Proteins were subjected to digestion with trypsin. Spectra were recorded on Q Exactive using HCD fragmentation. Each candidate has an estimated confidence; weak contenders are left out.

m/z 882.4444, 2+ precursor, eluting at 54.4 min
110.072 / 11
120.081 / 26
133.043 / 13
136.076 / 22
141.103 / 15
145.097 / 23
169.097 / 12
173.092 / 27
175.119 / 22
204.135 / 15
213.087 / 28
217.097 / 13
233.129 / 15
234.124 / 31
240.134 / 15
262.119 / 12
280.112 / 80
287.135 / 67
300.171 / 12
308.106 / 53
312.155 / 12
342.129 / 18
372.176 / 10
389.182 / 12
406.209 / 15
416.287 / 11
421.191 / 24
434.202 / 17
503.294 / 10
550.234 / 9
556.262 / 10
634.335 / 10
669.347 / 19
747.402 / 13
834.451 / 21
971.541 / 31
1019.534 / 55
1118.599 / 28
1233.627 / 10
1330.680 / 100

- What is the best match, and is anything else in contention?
  TANFPDVGQSLMNTLR
ID confidence: 99%
Could also be: none in contention

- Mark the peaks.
  y1 at 175.12 | y4 at 503.29 | y5 at 634.34 | y7 at 834.45 | y9 at 1019.53 | y10 at 1118.60 | y11 at 1233.63 | y12 at 1330.68 | b2 at 173.09 | b3 at 287.14 | b4 at 434.20 | a2 at 145.10 | a4 at 406.21 | internal PD at 213.09 | internal NF-CO at 234.12 | internal NF at 262.12 | internal PDV at 312.16 | imm(F) at 120.08
Looks chimeric with: C[+57.0215]FIEEIPEDTLLVGK (2+, m/z 881.95): y2 at 204.14 | b2 at 308.11 | y4 at 416.29 | b3 at 421.19 | b4 at 550.23 | y9 at 971.54